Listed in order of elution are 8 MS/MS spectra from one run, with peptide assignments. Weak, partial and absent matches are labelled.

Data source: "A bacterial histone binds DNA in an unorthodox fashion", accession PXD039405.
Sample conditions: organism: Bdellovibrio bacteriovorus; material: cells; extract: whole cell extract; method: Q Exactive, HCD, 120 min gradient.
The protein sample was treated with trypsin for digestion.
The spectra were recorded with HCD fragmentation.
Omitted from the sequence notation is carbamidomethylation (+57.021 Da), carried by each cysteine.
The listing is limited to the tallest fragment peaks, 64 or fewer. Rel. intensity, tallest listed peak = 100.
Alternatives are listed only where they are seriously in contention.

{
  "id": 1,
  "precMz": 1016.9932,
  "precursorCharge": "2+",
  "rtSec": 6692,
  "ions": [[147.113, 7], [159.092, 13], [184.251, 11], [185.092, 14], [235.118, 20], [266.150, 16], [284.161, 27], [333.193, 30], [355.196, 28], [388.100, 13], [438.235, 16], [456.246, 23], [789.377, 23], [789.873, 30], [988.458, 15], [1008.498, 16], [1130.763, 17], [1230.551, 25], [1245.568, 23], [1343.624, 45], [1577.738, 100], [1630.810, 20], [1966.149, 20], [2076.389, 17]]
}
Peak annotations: 147.11 [y_1]; 333.19 [y_2]; 1230.55 [y_10]; 1343.62 [y_11]; 1577.74 [y_13]; 789.38 [y_13²⁺]; 185.09 [b_2]; 284.16 [b_3]; 355.20 [b_4]; 456.25 [b_5]; 266.15 [b_3-H2O]; 438.24 [b_5-H2O]; 235.12 [int. PH]; 159.09 [imm. W]; 789.87 [y_13²⁺ M+1]
Peptide: SPVATPHLDYNFASEAWK
Est. probability: 90%
Other possibilities: nothing close
Modified residues: none

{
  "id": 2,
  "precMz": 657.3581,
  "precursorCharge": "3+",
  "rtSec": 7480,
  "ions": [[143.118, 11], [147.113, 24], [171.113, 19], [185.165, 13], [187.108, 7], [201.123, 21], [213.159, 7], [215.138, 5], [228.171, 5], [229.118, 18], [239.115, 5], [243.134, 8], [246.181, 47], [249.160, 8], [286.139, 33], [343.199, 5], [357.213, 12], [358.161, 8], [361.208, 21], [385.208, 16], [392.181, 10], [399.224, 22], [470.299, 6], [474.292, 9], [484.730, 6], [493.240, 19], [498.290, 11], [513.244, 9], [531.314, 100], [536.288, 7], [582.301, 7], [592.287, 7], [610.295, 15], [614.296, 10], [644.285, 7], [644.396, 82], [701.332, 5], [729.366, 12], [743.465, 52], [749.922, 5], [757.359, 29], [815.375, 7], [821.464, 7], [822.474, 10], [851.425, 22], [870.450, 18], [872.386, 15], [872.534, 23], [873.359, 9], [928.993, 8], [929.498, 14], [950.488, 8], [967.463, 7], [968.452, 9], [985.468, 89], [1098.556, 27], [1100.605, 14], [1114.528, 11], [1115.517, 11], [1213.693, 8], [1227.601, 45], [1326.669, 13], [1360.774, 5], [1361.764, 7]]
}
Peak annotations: 147.11 [y_1]; 246.18 [y_2]; 361.21 [y_3]; 474.29 [y_4]; 531.31 [y_5]; 644.40 [y_6]; 743.47 [y_7]; 1213.69 [y_11]; 1360.77 [y_12]; 928.99 [y_17²⁺]; 171.11 [b_2]; 610.30 [b_6]; 757.36 [b_7]; 870.45 [b_8]; 985.47 [b_9]; 493.24 [b_9²⁺]; 1098.56 [b_10]; 1227.60 [b_11]; 1326.67 [b_12]; 228.17 [y_2-H2O]; 343.20 [y_3-H2O]; 592.29 [b_6-H2O]; 967.46 [b_9-H2O]; 968.45 [b_9-NH3]; 484.73 [b_9-NH3²⁺]; 143.12 [a_2]; 582.30 [a_6]; 729.37 [a_7]; 185.17 [int. VI-CO]; 201.12 [int. ID-CO]; 213.16 [int. VI]; 215.14 [int. IE-CO]; 229.12 [int. ID]; 239.12 [int. TH]; 243.13 [int. IE]; 286.14 [int. GLD]; 358.16 [int. DIE]; 385.21 [int. GLDV]; 399.22 [int. EVIG]; 513.24 [int. HFID]; 929.50 [y_17²⁺ M+1]
Peptide: LGNSTHFIDIEVIGLDVK
Est. probability: 99%
Other possibilities: nothing close
Modified residues: none

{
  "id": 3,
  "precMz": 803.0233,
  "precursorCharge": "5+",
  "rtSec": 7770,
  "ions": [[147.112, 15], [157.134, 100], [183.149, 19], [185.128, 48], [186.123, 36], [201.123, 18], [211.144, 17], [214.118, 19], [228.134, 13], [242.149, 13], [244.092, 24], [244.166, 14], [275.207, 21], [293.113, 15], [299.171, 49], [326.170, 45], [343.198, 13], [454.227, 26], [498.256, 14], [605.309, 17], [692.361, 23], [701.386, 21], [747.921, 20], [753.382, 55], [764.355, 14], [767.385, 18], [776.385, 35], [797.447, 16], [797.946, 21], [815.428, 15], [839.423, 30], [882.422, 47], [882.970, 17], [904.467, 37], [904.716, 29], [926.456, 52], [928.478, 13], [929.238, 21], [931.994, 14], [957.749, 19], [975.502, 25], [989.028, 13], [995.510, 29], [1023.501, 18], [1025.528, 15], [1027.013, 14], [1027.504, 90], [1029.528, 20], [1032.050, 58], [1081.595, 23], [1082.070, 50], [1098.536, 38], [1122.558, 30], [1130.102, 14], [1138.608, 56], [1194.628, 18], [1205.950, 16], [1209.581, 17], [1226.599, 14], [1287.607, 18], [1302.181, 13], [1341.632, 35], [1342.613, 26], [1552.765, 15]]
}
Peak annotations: 147.11 [y_1]; 275.21 [y_2]; 692.36 [y_6]; 839.42 [y_7]; 926.46 [y_8]; 1027.50 [y_9]; 1098.54 [y_10]; 1226.60 [y_11]; 1341.63 [y_12]; 776.39 [y_14²⁺]; 185.13 [b_2]; 299.17 [b_3]; 1209.58 [y_11-NH3]; 767.39 [y_14-H2O²⁺]; 157.13 [a_2]; 326.17 [int. PID]; 454.23 [int. PIDQ]
Peptide: ALNVSIDEFHDLVNQVRPVSLLPIDQATSFSNTDKK
Est. probability: 90%
Other possibilities: nothing close
Modified residues: none

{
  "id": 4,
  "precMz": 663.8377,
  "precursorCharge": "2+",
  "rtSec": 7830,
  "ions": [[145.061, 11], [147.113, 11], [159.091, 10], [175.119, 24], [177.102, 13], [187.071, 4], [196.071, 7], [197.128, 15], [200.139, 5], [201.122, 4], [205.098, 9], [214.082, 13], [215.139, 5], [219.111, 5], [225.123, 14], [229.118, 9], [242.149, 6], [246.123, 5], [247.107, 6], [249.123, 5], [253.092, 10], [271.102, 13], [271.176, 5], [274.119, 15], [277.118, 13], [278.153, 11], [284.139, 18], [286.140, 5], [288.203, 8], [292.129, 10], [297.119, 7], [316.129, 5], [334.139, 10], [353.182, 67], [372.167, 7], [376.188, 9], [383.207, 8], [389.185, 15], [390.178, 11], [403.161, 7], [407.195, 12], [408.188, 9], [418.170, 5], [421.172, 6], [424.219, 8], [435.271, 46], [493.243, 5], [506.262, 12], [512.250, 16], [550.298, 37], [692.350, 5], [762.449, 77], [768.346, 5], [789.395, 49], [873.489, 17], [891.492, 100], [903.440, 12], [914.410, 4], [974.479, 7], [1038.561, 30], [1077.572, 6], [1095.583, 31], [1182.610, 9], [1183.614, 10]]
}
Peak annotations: 175.12 [y_1]; 288.20 [y_2]; 435.27 [y_3]; 550.30 [y_4]; 762.45 [y_6]; 891.49 [y_7]; 1038.56 [y_8]; 1095.58 [y_9]; 1182.61 [y_10]; 145.06 [b_2]; 271.18 [y_2-NH3]; 873.49 [y_7-H2O]; 1077.57 [y_9-H2O]; 214.08 [b_3-H2O]; 271.10 [b_4-H2O]; 418.17 [b_5-H2O]; 177.10 [int. GF-CO]; 201.12 [int. EV-CO]; 205.10 [int. GF]; 229.12 [int. EV]; 249.12 [int. FE-CO]; 274.12 [int. SGF-H2O]; 277.12 [int. FE]; 292.13 [int. SGF]; 316.13 [int. GFE-H2O]; 334.14 [int. GFE]; 376.19 [int. FEV]; 421.17 [int. SGFE]; 1183.61 [y_10 M+1]
Peptide: GSSGFEVLDFIR
Est. probability: 99%
Other possibilities: nothing close
Modified residues: none

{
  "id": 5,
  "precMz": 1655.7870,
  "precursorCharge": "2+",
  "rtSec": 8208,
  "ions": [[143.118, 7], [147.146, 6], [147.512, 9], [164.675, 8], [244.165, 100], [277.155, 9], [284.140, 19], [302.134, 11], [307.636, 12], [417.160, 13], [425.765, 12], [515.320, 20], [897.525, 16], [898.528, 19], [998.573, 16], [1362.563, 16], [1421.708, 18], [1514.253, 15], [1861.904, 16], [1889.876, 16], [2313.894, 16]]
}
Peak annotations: 244.17 [y_2]; 515.32 [y_5]; 897.53 [y_8]; 998.57 [y_9]; 1421.71 [y_12]; 277.16 [b_2]; 1889.88 [b_17]; 284.14 [int. PW]; 302.13 [int. TAE]; 417.16 [int. TAED]
Peptide: YITAEDVGTSVQDMEHIYMETPWVTGIPK
Est. probability: 60%
Other possibilities: nothing close

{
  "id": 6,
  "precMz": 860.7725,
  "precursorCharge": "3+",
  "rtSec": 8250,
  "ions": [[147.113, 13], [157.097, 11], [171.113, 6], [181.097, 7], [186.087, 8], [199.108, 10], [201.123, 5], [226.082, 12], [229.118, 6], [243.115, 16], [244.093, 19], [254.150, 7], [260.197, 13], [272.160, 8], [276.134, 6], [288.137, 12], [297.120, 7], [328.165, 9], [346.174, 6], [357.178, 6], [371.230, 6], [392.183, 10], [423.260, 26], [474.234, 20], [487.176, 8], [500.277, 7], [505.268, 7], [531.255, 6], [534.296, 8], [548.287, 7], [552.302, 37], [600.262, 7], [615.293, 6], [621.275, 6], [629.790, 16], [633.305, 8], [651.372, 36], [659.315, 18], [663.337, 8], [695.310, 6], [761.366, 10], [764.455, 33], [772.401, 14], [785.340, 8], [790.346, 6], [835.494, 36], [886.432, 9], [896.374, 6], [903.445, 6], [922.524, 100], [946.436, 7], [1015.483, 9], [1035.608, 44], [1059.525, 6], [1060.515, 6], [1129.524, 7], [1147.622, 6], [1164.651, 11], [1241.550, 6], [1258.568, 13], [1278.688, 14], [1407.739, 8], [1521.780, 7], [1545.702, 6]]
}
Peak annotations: 147.11 [y_1]; 260.20 [y_2]; 423.26 [y_3]; 552.30 [y_4]; 651.37 [y_5]; 764.46 [y_6]; 835.49 [y_7]; 922.52 [y_8]; 1035.61 [y_9]; 1164.65 [y_10]; 1278.69 [y_11]; 1407.74 [y_12]; 1521.78 [y_13]; 157.10 [b_2]; 288.14 [b_3]; 633.31 [b_6]; 761.37 [b_7]; 946.44 [b_9]; 1059.53 [b_10]; 1545.70 [b_14]; 534.30 [y_4-H2O]; 1147.62 [y_10-NH3]; 615.29 [b_6-H2O]; 171.11 [int. PT-CO]; 181.10 [int. PT-H2O]; 186.09 [int. QG]; 199.11 [int. PT]; 201.12 [int. LS]; 226.08 [int. NE-H2O]; 229.12 [int. VE]; 244.09 [int. NE]; 254.15 [int. LSA-H2O]; 272.16 [int. LSA]; 276.13 [int. FQ]; 328.17 [int. PTF-H2O]; 346.17 [int. PTF]; 357.18 [int. LNE]; 371.23 [int. SALV]; 392.18 [int. VEY]; 474.23 [int. PTFQ]; 487.18 [int. NENE]; 505.27 [int. LVEY]; 531.26 [int. PTFQG]; 659.32 [int. PTFQGQ]
Peptide: GVMPTFQGQLNENELSALVEYIK
Est. probability: 99%
Other possibilities: nothing close
Modified residues: none

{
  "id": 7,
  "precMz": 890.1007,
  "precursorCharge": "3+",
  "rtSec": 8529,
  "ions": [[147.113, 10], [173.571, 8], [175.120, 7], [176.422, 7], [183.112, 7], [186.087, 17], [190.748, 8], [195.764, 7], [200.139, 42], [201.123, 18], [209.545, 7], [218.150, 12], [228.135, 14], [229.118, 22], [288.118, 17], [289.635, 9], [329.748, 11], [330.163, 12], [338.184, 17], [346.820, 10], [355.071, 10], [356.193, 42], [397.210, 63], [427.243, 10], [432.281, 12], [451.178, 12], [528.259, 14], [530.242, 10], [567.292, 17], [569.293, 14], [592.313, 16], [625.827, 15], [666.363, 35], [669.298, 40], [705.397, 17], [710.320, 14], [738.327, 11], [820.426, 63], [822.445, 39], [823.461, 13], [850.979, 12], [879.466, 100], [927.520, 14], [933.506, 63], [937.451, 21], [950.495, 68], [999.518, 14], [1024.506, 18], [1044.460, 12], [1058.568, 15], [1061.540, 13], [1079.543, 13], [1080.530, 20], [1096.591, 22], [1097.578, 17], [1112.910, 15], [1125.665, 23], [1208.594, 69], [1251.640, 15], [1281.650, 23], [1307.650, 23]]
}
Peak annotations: 147.11 [y_1]; 218.15 [y_2]; 432.28 [y_4]; 592.31 [y_5]; 705.40 [y_6]; 820.43 [y_7]; 933.51 [y_8]; 1281.65 [y_11]; 288.12 [b_3]; 451.18 [b_4]; 200.14 [y_2-H2O]; 201.12 [y_2-NH3]; 1079.54 [y_9-NH3]; 330.16 [int. TLD]
Peptide: TGEYFAFETLDIGQYIDICTIAK
Est. probability: 99%
Other possibilities: nothing close
Modified residues: only the fixed ones
Likely also present: NIQPWDAAAGILLVEEAGGVVQTYR, charge 3, m/z 890.80; its peaks: 175.12 [y_1]; 228.14 [b_2]; 338.18 [y_2]; 356.19 [b_3]; 567.29 [y_4]; 822.45 [y_7]; 879.47 [y_8]; 1208.59 [y_11]; 1307.65 [y_12]

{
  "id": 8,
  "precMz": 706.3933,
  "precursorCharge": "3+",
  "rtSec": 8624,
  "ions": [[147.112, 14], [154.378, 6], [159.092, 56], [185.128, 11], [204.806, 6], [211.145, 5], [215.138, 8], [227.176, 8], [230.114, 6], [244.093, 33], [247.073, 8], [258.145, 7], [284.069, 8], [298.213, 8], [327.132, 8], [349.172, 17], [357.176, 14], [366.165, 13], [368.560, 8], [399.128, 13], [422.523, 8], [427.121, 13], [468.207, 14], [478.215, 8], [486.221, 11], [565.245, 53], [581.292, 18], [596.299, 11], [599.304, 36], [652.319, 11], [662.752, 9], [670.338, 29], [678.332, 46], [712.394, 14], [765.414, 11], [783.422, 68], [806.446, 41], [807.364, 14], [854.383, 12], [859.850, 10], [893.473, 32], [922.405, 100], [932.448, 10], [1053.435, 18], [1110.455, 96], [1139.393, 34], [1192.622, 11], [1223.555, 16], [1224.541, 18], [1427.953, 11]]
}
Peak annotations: 147.11 [y_1]; 596.30 [y_5]; 806.45 [y_7]; 893.47 [y_8]; 1192.62 [y_10]; 244.09 [b_2]; 357.18 [b_3]; 765.41 [y_13-NH3²⁺]; 159.09 [imm. W]
Peptide: NEIITQILWLSPLFSNTK
Est. probability: 90%
Other possibilities: nothing close
Modified residues: none
Likely also present: ELQDIIAILGMDELSESDK, charge 3, m/z 707.02; its peaks: 349.17 [y_3]; 478.22 [y_4]; 486.22 [b_4]; 565.25 [y_5]; 599.30 [b_5]; 678.33 [y_6]; 783.42 [b_7]; 922.41 [y_8]; 1053.44 [y_9]; 1110.46 [y_10]